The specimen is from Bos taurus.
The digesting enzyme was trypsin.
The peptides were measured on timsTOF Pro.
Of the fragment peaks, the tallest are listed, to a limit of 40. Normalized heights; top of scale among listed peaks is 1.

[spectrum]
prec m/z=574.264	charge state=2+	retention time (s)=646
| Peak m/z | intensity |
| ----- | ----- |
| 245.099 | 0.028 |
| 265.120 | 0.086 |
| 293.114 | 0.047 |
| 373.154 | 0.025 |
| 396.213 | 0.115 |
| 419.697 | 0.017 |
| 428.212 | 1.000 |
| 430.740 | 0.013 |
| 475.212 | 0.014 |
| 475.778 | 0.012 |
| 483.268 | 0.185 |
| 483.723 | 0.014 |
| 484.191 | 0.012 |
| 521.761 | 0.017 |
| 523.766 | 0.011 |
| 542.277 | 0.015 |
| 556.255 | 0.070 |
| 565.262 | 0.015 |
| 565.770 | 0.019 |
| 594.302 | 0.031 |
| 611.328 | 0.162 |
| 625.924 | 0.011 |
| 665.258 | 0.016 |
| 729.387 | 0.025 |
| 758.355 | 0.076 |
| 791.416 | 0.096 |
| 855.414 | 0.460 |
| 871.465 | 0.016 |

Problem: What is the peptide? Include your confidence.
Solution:
1. YQ[Deamidated]PM[Oxidation]QPNPR (confidence 0.98)

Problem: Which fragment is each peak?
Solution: y4 (483.27) | y5 (611.33) | y7 (855.41) | y7^2 (428.21) | b2 (293.11) | b5 (665.26) | y5-NH3 (594.30) | y7-CH4SO (791.42) | y7-CH4SO^2 (396.21) | y7-NH3^2 (419.70) | a2 (265.12) | precursor-H2O^2 (565.26) | int PM[Oxidation]Q (373.15)

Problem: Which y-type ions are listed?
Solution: y4, y5 and y7.

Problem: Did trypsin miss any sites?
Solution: No.